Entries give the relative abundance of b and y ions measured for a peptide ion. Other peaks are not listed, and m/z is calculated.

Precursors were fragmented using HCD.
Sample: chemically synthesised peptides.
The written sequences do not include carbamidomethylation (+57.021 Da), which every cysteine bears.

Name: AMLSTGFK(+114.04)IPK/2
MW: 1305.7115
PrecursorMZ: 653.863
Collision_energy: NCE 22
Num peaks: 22
147.113 6 y1
203.085 55 b2
244.166 72 y2
316.169 37 b3
357.250 17 y3
403.201 17 b4
452.766 5 y7(2+)
496.282 13 y8(2+)
504.249 4 b5
532.284 9 b9(2+)
552.824 89 y9(2+)
561.270 3 b6
599.388 16 y4
618.344 15 y10(2+)
708.339 5 b7
746.456 18 y5
803.477 60 y6
904.525 49 y7
950.476 14 b8
991.557 100 y8
1063.560 72 b9
1104.641 39 y9

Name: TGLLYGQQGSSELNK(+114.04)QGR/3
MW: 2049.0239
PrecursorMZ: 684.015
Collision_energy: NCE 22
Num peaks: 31
159.076 5 b2
232.140 4 y2
272.160 40 b3
358.694 1 y5(2+)
360.199 5 y3
385.245 18 b4
415.236 2 y6(2+)
523.273 2 y8(2+)
548.308 9 b5
566.789 1 y9(2+)
595.300 5 y10(2+)
602.337 3 y4
605.329 1 b6
659.329 7 y11(2+)
716.380 7 y5
723.358 5 y12(2+)
733.388 1 b7
751.869 67 y13(2+)
829.464 4 y6
833.401 100 y14(2+)
861.446 1 b8
889.943 43 y15(2+)
938.463 1 b17(2+)
946.485 4 y16(2+)
958.506 1 y7
974.995 2 y17(2+)
1045.538 2 y8
1132.571 1 y9
1189.592 4 y10
1221.575 1 b12
1317.651 1 y11

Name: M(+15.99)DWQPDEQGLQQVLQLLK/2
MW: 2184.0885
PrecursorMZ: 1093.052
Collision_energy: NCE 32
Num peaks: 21
147.113 8 y1
260.197 11 y2
263.070 56 b2
373.281 13 y3
449.149 100 b3
501.340 13 y4
577.208 32 b4
614.424 20 y5
713.492 11 y6
804.951 10 y14(2+)
841.551 10 y7
918.330 2 b7
969.609 11 y8
1082.693 3 y9
1139.715 19 y10
1216.494 1 b10
1267.773 6 y11
1396.816 6 y12
1511.843 3 y13
1608.896 62 y14
1736.954 2 y15

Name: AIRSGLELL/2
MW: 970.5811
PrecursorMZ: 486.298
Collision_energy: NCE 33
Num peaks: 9
132.102 18 y1
245.186 11 y2
341.230 3 b3
364.208 2 b7(2+)
485.283 3 b5
598.367 15 b6
727.410 100 b7
787.467 2 y7
840.494 18 b8

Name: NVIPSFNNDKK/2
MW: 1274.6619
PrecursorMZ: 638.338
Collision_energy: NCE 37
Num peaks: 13
147.113 3 y1
214.119 100 b2
275.208 9 y2
327.203 18 b3
390.235 3 y3
475.241 16 y8(2+)
504.278 5 y4
531.783 2 y9(2+)
618.321 8 y5
765.389 9 y6
852.421 13 y7
949.474 75 y8
1062.558 9 y9

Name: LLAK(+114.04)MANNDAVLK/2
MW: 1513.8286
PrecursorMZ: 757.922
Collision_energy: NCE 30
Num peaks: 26
147.113 18 y1
227.175 36 b2
260.197 28 y2
298.213 8 b3
359.265 9 y3
430.302 12 y4
540.350 16 b4
543.274 3 b9(2+)
545.329 6 y5
578.793 2 b10(2+)
609.319 38 y10(2+)
644.838 41 y11(2+)
659.372 10 y6
671.391 9 b5
701.380 20 y12(2+)
742.428 7 b6
773.415 25 y7
844.452 63 y8
856.471 2 b7
975.493 100 y9
1085.541 2 b9
1156.578 4 b10
1217.631 14 y10
1255.646 7 b11
1288.668 24 y11
1368.730 2 b12

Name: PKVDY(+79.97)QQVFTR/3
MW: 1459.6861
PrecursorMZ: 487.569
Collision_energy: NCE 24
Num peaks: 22
175.119 5 y1
212.121 3 y3(2+)
226.155 4 b2
261.655 5 y4(2+)
276.167 11 y2
325.223 1 b3
325.685 2 y5(2+)
342.144 5 b5(2+)
406.173 27 b6(2+)
423.235 100 y3
440.250 8 b4
470.202 48 b7(2+)
511.229 6 y7(2+)
519.736 14 b8(2+)
522.303 58 y4
650.362 25 y5
682.324 1 y10(2+)
683.280 10 b5
778.421 3 y6
811.339 19 b6
939.397 20 b7
1038.466 2 b8